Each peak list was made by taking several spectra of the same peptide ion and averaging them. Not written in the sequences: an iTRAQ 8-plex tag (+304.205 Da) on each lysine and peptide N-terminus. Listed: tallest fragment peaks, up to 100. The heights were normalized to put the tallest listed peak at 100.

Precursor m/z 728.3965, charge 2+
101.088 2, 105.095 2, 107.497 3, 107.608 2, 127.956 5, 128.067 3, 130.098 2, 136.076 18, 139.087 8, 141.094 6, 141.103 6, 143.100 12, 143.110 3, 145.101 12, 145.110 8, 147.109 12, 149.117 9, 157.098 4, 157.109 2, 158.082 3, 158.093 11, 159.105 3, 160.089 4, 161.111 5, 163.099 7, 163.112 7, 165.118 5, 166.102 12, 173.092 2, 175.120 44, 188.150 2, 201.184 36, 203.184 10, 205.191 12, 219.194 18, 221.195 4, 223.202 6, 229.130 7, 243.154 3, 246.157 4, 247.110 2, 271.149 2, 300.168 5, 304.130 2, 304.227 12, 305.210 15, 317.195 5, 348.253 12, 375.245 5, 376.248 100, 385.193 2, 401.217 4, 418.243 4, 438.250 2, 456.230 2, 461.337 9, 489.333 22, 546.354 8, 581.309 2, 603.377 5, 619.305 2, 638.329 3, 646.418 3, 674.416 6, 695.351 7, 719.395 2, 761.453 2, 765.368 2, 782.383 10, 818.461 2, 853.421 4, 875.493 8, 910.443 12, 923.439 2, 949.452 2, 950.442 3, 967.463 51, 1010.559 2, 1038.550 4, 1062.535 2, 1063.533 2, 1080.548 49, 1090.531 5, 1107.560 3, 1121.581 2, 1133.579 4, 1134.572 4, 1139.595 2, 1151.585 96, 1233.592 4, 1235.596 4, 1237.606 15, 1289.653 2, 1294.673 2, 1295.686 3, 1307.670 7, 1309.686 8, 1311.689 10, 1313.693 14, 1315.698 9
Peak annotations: 175.120 = y1+; 246.157 = y2+; 317.195 = y3+; 418.243 = y4+; 581.309 = y5+; 638.329 = y6+; 695.351 = y7+; 782.383 = y8+; 853.421 = y9+; 910.443 = y10+; 967.463 = y11+; 1080.548 = y12+; 376.248 = b1+; 489.333 = b2+; 546.354 = b3+; 603.377 = b4+; 674.416 = b5+; 761.453 = b6+; 875.493 = b8+; 1038.550 = b9+; 1139.595 = b10+; 157.109 = y1-H2O+; 158.093 = y1-NH3+; 229.130 = y2-NH3+; 300.168 = y3-NH3+; 401.217 = y4-NH3+; 949.452 = y11-H2O+; 950.442 = y11-NH3+; 1062.535 = y12-H2O+; 1063.533 = y12-NH3+; 348.253 = a1+; 461.337 = a2+; 646.418 = a5+; 1010.559 = a9+; 719.395 = p-H2O++; 145.101 = internal TA-CO; 173.092 = internal TA; 136.076 = immonium Y; 305.210 = intact tag
Peptide call: ALGGASGGYTAAR [near certain, 99%]
Mods: only the fixed ones | Cleavages seen: 12 of 12 | Protein match: 2-amino-3-ketobutyrate coenzyme A ligase (kbl, P0AB77) | Order not fixed by the main ion series: none

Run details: Origin (species): Escherichia coli. Fragmentation method: HCD.